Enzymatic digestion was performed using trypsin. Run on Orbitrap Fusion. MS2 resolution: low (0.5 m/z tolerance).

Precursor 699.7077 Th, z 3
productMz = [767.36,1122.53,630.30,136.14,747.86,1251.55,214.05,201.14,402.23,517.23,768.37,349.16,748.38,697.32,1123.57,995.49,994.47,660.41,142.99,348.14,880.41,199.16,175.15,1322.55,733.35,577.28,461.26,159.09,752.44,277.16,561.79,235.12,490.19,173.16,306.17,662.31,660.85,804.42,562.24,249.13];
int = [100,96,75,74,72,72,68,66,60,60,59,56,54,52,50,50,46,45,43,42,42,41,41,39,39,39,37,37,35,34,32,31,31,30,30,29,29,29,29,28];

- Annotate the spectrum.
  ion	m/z
Imm-Y	136.14
b2	142.99
y1	175.15
b3	214.05
y3	402.23
b5	490.19
y4	517.23
y10++	561.79
y5	630.30
y12++	662.31
y13++	697.32
y14++	747.86
y6	767.36
y6 13C	768.37
y15++	804.42
y7	880.41
y8	994.47
y10	1122.53
y10 13C	1123.57
y11	1251.55
y12	1322.55

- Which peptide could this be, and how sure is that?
  AAAYIITAAEGANLHLDNLR
Estimated probability: 99%

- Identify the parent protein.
  Amidase (Tery_4203, Q10X19), residues 306 to 325.

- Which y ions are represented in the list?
  y1, y3, y4, y5, y6, y7, y8, y10, y11, y12, y13, y14 and y15.